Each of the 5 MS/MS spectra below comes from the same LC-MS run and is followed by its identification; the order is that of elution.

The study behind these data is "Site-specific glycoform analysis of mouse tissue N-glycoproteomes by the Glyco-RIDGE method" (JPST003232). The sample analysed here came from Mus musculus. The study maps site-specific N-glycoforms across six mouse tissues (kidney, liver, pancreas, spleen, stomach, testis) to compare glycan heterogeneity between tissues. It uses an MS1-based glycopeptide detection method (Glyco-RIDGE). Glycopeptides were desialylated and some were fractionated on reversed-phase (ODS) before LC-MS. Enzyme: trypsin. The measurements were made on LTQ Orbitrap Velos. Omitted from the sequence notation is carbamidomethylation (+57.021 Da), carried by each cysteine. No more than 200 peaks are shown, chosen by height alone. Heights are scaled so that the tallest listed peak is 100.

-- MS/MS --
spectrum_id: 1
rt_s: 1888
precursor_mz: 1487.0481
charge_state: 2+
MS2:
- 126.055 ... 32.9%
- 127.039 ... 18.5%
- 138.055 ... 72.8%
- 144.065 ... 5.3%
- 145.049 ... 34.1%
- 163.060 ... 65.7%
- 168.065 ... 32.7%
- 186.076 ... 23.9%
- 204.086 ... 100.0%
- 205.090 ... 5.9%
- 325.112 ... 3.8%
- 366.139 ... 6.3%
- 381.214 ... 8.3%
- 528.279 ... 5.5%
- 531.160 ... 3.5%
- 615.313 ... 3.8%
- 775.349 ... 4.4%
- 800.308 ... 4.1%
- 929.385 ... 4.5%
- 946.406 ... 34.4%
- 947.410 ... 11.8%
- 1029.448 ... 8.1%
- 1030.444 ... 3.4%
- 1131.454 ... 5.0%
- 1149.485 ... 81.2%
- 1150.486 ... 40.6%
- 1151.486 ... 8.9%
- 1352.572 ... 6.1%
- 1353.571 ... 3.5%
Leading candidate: GN(HexNAc2Hex10)CSFYAK - 90%
Elemental formula: C117H185N13O73S; Calculated mass: 2972.0884 Da; Share of listed intensity explained: 72%; Bond coverage: 5 of 7; Species: Mus musculus
What each peak is: 138.055 [HexNAc fragment], 144.065 [HexNAc fragment], 168.065 [HexNAc-2H2O], 186.076 [HexNAc-H2O], 204.086 [HexNAc], 205.090 [HexNAc M+1], 366.139 [HexHexNAc], 381.214 [y3], 528.279 [y4], 615.313 [y5], 775.349 [y6], 800.308 [b7], 946.406 [Y0], 947.410 [Y0 M+1], 1149.485 [Y1], 1150.486 [Y1 M+1], 1151.486 [Y1 M+2], 1352.572 [Y2], 1353.571 [Y2 M+1]

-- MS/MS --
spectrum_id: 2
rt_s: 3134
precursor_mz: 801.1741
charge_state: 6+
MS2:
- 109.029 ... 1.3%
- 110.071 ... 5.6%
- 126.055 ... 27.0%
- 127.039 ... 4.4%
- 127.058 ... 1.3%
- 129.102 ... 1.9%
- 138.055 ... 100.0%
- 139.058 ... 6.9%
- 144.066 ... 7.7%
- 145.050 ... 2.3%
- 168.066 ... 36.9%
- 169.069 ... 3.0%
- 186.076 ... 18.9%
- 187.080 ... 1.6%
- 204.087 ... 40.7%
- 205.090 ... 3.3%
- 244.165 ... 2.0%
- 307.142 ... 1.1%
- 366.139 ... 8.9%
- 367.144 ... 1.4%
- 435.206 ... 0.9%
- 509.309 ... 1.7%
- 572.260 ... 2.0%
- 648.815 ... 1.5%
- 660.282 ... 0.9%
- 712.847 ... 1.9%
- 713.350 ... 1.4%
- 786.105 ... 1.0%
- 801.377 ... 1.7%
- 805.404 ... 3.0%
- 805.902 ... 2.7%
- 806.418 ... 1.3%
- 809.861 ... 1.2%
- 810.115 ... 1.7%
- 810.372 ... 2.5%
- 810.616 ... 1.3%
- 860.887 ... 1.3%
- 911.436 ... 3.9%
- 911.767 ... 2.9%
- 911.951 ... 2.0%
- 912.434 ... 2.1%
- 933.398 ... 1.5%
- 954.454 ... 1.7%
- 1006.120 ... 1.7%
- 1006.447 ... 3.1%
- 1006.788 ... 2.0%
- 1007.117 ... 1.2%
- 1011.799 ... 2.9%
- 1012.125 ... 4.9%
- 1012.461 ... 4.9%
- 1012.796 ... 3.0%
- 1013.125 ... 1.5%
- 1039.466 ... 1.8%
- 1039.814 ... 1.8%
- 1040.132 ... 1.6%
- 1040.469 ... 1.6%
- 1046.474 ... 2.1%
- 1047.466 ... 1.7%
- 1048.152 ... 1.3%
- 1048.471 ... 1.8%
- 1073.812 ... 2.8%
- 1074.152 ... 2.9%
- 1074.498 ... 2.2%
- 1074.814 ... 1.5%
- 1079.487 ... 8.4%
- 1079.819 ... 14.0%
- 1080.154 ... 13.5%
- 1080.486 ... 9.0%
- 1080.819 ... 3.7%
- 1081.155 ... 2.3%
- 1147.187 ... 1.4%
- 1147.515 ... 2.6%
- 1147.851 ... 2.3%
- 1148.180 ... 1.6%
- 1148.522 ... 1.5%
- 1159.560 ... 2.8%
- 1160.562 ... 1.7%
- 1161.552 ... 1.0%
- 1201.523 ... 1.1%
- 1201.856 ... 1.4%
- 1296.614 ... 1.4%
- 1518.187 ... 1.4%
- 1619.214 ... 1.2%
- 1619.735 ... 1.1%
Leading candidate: RDCVECLLLHQGKPDNQTCHHQCK carrying about 1769 Da of N-glycan of unsettled composition - 90%
What each peak is: 110.071 [Imm-H], 129.102 [y1-18], 138.055 [HexNAc fragment], 139.058 [HexNAc fragment M+1], 144.066 [HexNAc fragment], 168.066 [HexNAc-2H2O], 169.069 [HexNAc-2H2O M+1], 186.076 [HexNAc-H2O], 187.080 [HexNAc-H2O M+1], 204.087 [HexNAc], 205.090 [HexNAc M+1], 307.142 [y2], 366.139 [HexHexNAc], 367.144 [HexHexNAc M+1], 572.260 [y4], 648.815 [b10(2+)], 712.847 [b11(2+)], 713.350 [b11(2+) M+1], 805.404 [b13(2+)], 805.902 [b13(2+) M+1], 809.861 [Y1(4+)], 810.115 [Y1(4+) M+1], 810.372 [Y1(4+) M+2], 810.616 [Y1(4+) M+3], 911.436 [b15(2+)], 933.398 [b7], 1011.799 [Y0(3+)], 1012.125 [Y0(3+) M+1], 1012.461 [Y0(3+) M+2], 1012.796 [Y0(3+) M+3], 1046.474 [b8], 1079.487 [Y1(3+)], 1079.819 [Y1(3+) M+1], 1080.154 [Y1(3+) M+2], 1080.486 [Y1(3+) M+3], 1147.187 [Y2(3+)], 1147.515 [Y2(3+) M+1], 1147.851 [Y2(3+) M+2], 1148.180 [Y2(3+) M+3], 1159.560 [b9], 1160.562 [b9 M+1], 1296.614 [b10]

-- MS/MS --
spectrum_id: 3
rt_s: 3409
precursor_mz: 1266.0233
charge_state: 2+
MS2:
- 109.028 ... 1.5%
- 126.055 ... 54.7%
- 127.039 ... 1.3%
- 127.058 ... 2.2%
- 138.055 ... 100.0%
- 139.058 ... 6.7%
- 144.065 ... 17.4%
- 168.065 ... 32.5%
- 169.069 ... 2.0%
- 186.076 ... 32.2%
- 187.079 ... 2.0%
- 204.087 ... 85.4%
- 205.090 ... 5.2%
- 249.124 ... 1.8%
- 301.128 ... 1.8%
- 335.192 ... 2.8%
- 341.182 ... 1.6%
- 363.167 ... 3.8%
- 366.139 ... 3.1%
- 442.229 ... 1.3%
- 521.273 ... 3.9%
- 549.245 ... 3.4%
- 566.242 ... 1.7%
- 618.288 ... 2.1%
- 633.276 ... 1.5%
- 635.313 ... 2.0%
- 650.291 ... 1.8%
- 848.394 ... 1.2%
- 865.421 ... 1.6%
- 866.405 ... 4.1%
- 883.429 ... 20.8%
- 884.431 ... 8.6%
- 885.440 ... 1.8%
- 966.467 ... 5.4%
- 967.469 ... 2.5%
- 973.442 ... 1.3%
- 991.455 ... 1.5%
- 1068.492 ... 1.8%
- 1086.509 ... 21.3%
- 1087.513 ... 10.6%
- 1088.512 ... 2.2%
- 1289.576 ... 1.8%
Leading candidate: TFNWTSK carrying about 1648 Da of N-glycan of unsettled composition - 90%
What each peak is: 138.055 [HexNAc fragment], 139.058 [HexNAc fragment M+1], 144.065 [HexNAc fragment], 168.065 [HexNAc-2H2O], 169.069 [HexNAc-2H2O M+1], 186.076 [HexNAc-H2O], 187.079 [HexNAc-H2O M+1], 204.087 [HexNAc], 205.090 [HexNAc M+1], 249.124 [b2], 301.128 [int(NW)], 335.192 [y3], 363.167 [b3], 366.139 [HexHexNAc], 521.273 [y4], 549.245 [b4], 618.288 [y5-17], 633.276 [b5-17], 635.313 [y5], 650.291 [b5], 883.429 [Y0], 884.431 [Y0 M+1], 885.440 [Y0 M+2], 1086.509 [Y1], 1087.513 [Y1 M+1], 1088.512 [Y1 M+2], 1289.576 [Y2]

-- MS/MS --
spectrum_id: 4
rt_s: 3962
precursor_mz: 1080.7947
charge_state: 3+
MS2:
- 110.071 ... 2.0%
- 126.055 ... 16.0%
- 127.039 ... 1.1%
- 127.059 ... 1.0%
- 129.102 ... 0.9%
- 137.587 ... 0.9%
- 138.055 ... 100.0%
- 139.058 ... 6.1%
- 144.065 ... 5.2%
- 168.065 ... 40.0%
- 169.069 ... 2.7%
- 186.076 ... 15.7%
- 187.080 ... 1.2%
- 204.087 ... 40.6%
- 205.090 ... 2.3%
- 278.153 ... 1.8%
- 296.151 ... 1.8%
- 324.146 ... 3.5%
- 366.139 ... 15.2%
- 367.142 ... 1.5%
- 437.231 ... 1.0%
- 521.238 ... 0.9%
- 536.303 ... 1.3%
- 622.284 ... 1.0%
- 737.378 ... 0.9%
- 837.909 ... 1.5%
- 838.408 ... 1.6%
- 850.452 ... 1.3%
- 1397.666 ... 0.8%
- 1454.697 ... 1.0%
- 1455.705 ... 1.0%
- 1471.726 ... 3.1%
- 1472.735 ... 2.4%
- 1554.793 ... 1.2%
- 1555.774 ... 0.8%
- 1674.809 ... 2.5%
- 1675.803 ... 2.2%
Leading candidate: HWLVSNITGADMK with an N-glycan of about 1769 Da, composition not settled - 90%
What each peak is: 110.071 [Imm-H], 129.102 [y1-18], 138.055 [HexNAc fragment], 139.058 [HexNAc fragment M+1], 144.065 [HexNAc fragment], 168.065 [HexNAc-2H2O], 169.069 [HexNAc-2H2O M+1], 186.076 [HexNAc-H2O], 187.080 [HexNAc-H2O M+1], 204.087 [HexNAc], 205.090 [HexNAc M+1], 278.153 [y2], 296.151 [a2], 324.146 [b2], 366.139 [HexHexNAc], 367.142 [HexHexNAc M+1], 536.303 [b4], 622.284 [y6], 837.909 [Y1(2+)], 838.408 [Y1(2+) M+1], 850.452 [b7], 1471.726 [Y0], 1472.735 [Y0 M+1], 1674.809 [Y1], 1675.803 [Y1 M+1]

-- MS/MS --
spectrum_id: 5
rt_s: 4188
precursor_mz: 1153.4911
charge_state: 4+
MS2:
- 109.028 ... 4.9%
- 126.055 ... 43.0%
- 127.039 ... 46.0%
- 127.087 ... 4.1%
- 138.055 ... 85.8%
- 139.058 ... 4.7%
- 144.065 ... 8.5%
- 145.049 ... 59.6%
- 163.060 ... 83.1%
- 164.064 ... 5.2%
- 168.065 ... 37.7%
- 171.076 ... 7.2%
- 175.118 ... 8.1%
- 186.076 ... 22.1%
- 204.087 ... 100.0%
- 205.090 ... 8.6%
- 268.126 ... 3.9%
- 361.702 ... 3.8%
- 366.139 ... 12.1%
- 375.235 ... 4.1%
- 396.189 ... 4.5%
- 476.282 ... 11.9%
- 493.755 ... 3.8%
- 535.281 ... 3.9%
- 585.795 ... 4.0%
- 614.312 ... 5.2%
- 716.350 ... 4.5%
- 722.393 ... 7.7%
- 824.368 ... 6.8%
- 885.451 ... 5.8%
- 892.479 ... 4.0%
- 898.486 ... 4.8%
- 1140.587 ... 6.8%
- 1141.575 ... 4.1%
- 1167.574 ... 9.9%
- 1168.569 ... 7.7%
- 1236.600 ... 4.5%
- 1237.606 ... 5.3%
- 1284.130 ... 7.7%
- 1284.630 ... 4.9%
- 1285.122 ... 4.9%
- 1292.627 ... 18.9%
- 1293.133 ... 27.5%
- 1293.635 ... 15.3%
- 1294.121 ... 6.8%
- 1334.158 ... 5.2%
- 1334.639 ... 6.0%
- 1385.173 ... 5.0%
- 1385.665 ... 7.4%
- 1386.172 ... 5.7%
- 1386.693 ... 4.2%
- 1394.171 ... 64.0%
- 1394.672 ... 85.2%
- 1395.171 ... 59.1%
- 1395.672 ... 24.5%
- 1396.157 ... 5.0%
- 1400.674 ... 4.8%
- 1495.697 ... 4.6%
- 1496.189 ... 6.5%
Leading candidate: SLDRHLYTTTGGETDFTN(HexNAc2Hex10)VTSLR - 90%
Elemental formula: C186H300N34O100; Calculated mass: 4609.9435 Da; Share of listed intensity explained: 64%; Bond coverage: 8 of 22; Species: Mus musculus
What each peak is: 138.055 [HexNAc fragment], 139.058 [HexNAc fragment M+1], 144.065 [HexNAc fragment], 168.065 [HexNAc-2H2O], 175.118 [y1], 186.076 [HexNAc-H2O], 204.087 [HexNAc], 205.090 [HexNAc M+1], 361.702 [b6(2+)], 366.139 [HexHexNAc], 375.235 [y3], 476.282 [y4], 493.755 [b8(2+)], 535.281 [b9-18(2+)], 585.795 [b10-18(2+)], 614.312 [b11-18(2+)], 716.350 [b13(2+)], 722.393 [b6], 824.368 [b15(2+)], 885.451 [b7], 1292.627 [Y0(2+)], 1293.133 [Y0(2+) M+1], 1293.635 [Y0(2+) M+2], 1394.171 [Y1(2+)], 1394.672 [Y1(2+) M+1], 1395.171 [Y1(2+) M+2], 1395.672 [Y1(2+) M+3], 1495.697 [Y2(2+)], 1496.189 [Y2(2+) M+1]